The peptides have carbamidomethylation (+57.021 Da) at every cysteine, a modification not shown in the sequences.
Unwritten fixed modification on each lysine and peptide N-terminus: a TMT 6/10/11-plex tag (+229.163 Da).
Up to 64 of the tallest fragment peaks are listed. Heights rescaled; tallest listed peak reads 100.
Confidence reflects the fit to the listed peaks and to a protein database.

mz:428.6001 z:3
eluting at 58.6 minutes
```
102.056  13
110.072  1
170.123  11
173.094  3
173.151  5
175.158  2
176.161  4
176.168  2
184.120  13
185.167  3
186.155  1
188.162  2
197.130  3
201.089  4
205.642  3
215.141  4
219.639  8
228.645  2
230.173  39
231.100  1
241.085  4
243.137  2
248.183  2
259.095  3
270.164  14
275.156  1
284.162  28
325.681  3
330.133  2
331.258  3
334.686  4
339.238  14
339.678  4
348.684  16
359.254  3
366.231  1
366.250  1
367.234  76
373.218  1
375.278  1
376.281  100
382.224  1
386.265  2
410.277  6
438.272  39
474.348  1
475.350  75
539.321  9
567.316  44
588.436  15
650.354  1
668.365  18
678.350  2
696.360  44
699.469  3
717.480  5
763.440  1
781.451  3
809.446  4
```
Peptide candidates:
  HAEELVK (confidence 0.99)
Formula: C52[13C]8H100N12[15N]2O16
Error: +10.4 ppm
Bonds covered: 6 of 6
Taxon: Desulfitobacterium hafniense
Residues the ladder does not order: none
Assignments:
```
102.056  13 immonium E
110.072  1 immonium H
170.123  11 none
173.094  3 internal AE-CO
173.151  5 none
175.158  2 none
176.161  4 none
176.168  2 none
184.120  13 b1²⁺
185.167  3 none
186.155  1 none
188.162  2 none
197.130  3 none
201.089  4 internal AE
205.642  3 none
215.141  4 internal EL-CO
219.639  8 b2²⁺
228.645  2 none
230.173  39 tag ion
231.100  1 internal EE-CO
241.085  4 internal EE-H2O
243.137  2 internal EL
248.183  2 none
259.095  3 internal EE
270.164  14 none
275.156  1 b3-H2O²⁺
284.162  28 b3²⁺
325.681  3 none
330.133  2 internal AEE
331.258  3 none
334.686  4 none
339.238  14 a1
339.678  4 b4-H2O²⁺
348.684  16 b4²⁺
359.254  3 y1-NH3
366.231  1 none
366.250  1 none
367.234  76 b1
373.218  1 none
375.278  1 none
376.281  100 y1
382.224  1 none
386.265  2 none
410.277  6 a2
438.272  39 b2
474.348  1 none
475.350  75 y2
539.321  9 a3
567.316  44 b3
588.436  15 y3
650.354  1 none
668.365  18 a4
678.350  2 b4-H2O
696.360  44 b4
699.469  3 y4-H2O
717.480  5 y4
763.440  1 none
781.451  3 a5
809.446  4 b5
```

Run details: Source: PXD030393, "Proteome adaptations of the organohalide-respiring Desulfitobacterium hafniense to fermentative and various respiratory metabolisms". Sampled organism(s): Desulfitobacterium hafniense DCB-2. Enzymatic digestion was performed using trypsin. The peptide ions were fragmented by HCD; the mass spectrometer was Orbitrap Fusion Lumos.